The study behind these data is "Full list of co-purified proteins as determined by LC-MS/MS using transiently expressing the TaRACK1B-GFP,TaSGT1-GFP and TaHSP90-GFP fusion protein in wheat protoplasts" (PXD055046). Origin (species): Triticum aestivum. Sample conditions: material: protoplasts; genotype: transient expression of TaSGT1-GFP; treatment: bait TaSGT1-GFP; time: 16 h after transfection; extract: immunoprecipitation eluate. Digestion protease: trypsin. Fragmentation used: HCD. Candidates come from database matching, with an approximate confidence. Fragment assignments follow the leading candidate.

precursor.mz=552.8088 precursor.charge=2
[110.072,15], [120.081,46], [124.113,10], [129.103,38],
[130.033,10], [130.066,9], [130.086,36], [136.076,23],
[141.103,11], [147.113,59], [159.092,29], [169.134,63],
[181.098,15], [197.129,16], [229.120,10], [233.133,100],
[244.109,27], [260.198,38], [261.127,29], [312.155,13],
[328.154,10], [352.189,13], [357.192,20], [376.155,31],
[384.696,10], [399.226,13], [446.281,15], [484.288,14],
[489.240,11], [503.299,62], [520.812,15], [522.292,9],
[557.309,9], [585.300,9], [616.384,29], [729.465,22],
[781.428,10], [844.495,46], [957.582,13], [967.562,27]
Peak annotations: 147.11 y1 +K | 260.20 y2 +L | 446.28 y3 +W | 503.30 y4 +G | 616.38 y5 +I | 729.47 y6 +L | 844.50 y7 +D | 957.58 y8 +L | 261.13 b2 +M(+15.99)L | 376.16 b3 +D | 489.24 b4 +L | 129.10 y1-H2O | 130.09 y1-NH3 | 197.13 b2-CH4SO | 312.16 b3-CH4SO | 781.43 b7-CH4SO | 233.13 a2 | 520.81 precursor-CH4SO(2+) | 229.12 LD internal | 244.11 GW internal | 357.19 IGW internal | 399.23 DLIG internal | 159.09 W immonium
Top candidate: M(+15.99)LDLIGWLK (99%)
Theoretical neutral mass: 1103.6049 Da | Error: -1.7 ppm | Cleavages seen: 8 of 8 | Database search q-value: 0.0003 | Observed mass: 1103.603 Da | Stretches of unproven order: none